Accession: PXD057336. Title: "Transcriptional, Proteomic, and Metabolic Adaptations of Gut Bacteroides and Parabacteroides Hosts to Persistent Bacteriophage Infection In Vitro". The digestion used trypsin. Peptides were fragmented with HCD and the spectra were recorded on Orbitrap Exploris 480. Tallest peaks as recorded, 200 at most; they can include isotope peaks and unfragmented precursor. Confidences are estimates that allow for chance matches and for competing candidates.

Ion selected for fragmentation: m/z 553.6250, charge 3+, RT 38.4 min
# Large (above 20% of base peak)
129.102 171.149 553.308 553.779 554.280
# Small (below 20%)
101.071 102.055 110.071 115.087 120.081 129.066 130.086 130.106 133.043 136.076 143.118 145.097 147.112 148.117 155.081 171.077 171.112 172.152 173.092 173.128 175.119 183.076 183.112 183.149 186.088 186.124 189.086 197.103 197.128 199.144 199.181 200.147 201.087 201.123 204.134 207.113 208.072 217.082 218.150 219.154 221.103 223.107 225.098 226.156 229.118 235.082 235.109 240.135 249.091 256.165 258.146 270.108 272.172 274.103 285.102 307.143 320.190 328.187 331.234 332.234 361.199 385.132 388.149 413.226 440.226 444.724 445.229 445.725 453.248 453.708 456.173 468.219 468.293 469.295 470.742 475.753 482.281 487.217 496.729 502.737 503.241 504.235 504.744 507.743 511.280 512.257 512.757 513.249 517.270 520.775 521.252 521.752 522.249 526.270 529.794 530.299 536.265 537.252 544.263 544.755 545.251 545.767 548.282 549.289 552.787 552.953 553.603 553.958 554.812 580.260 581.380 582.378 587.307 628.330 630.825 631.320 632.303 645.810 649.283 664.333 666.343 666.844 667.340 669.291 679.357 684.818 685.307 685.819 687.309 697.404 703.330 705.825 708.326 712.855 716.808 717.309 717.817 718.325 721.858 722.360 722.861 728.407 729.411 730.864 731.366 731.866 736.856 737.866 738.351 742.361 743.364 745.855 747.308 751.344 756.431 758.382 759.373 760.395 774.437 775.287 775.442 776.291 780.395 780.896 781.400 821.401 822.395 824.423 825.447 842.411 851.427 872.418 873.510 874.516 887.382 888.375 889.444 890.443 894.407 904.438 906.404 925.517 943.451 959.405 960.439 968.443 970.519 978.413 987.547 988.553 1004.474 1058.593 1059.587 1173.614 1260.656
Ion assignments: 147.112 y1+ +K, 549.289 y5+, 774.437 y7+ +PK, 873.510 y8+ +V, 987.547 y9+ +N, 1058.593 y10+ +A, 529.794 y10++, 1173.614 y11+ +D, 587.307 y11++, 1260.656 y12+ +S, 630.825 y12++, 666.343 y13++ +A, 730.864 y14++ +E, 780.395 y15++ +V, 199.144 b2+ +VV, 328.187 b3+ +E, 129.102 y1-H2O+, 130.086 y1-NH3+, 258.146 y2-H2O+, 756.431 y7-H2O+, 970.519 y9-NH3+, 721.858 y14-H2O++, 171.149 a2+, 274.103 int(ASD), 388.149 int(SDAN), 628.330 int(PKTTAE), 102.055 imm. E, 130.106 y1-H2O+ iso1, 148.117 y1+ iso1, 172.152 a2+ iso1, 200.147 b2+ iso1, 530.299 y10++ iso1, 666.844 y13++ iso1, 667.340 y13++ iso2, 722.360 y14-H2O++ iso1, 722.861 y14-H2O++ iso2, 731.366 y14++ iso1, 731.866 y14++ iso2, 775.442 y7+ iso1, 780.896 y15++ iso1, 781.400 y15++ iso2, 874.516 y8+ iso1, 988.553 y9+ iso1
Leading candidate: VVEASDANVPKTTAEK (prob. 95%)
PTMs: none | Chemical formula: C70H119N19O27 | Mass error: +0.5 ppm | Explained intensity: 32%
Likely co-fragmented peptide: TDC[+57.0215]M[+15.9949]LHIAK [z=2] - 217.082 b2+, 218.150 y2+, 331.234 y3+, 468.293 y4+, 581.380 y5+, 728.407 y6+